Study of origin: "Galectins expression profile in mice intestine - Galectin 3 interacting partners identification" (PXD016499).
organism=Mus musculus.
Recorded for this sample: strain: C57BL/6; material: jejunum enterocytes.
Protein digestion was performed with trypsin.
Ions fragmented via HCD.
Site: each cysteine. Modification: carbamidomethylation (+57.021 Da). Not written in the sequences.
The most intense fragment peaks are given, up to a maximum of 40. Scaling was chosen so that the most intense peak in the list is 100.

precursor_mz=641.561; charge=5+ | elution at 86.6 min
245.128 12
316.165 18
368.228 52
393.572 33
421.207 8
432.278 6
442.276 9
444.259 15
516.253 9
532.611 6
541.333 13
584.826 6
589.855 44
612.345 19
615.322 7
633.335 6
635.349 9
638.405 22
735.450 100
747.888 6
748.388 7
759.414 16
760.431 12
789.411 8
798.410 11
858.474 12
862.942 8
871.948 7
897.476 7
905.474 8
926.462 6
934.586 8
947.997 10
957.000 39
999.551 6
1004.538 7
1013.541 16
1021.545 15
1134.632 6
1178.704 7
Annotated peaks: nothing assigned
Candidate: unidentified
Observed mass: 3202.769 Da